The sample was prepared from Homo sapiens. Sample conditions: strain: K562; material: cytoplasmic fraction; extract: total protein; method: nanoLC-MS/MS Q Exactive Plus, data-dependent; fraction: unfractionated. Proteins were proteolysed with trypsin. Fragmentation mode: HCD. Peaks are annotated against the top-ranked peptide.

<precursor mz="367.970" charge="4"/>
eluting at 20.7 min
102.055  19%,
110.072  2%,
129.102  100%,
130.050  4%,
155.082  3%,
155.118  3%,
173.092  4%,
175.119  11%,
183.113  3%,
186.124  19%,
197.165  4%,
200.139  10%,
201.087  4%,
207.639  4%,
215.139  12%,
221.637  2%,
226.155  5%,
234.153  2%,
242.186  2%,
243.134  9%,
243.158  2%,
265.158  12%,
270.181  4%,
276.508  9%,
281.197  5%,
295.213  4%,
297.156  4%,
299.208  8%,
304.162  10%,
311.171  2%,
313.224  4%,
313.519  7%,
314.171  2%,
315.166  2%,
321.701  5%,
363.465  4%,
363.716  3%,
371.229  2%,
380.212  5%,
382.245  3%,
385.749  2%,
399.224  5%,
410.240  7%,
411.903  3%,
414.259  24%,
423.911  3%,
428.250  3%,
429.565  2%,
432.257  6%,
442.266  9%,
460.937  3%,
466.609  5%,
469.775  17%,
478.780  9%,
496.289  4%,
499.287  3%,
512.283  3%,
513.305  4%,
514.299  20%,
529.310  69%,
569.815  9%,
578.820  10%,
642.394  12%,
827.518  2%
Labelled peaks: immonium E = 102.055 | EA-CO internal = 173.092 | y1 = 175.119 | b2-NH3 = 183.113 | GK internal = 186.124 | b2 = 200.139 | EA internal = 201.087 | LE-CO internal = 215.139 | b4^2+ = 221.637 | PK internal = 226.155 | KL internal = 242.186 | LE internal = 243.134 | y4^2+ = 265.158 | y7^3+ = 276.508 | b3-H2O = 295.213 | EGK-H2O internal = 297.156 | GKI internal = 299.208 | y2 = 304.162 | b3 = 313.224 | LEA internal = 314.171 | EGK internal = 315.166 | y5^2+ = 321.701 | p-H2O^4+ = 363.465 | p-H2O^4+ M+1 = 363.716 | KLE internal = 371.229 | y6^2+ = 385.749 | y7^2+ = 414.259 | y11^3+ = 423.911 | EGKI internal = 428.250 | y3 = 432.257 | b4 = 442.266 | y12^3+ = 466.609 | y8-H2O^2+ = 469.775 | y8^2+ = 478.780 | y4-NH3 = 512.283 | b5 = 513.305 | y9^2+ = 514.299 | y4 = 529.310 | y10-H2O^2+ = 569.815 | y10^2+ = 578.820 | y5 = 642.394 | y7 = 827.518
Top hit: AKLEAEGKIPKER, 90%
Backbone bonds with an ion: 12 of 12 | Species: Homo sapiens | Neutral mass: 1467.851 Da | Order not fixed by the main ion series: none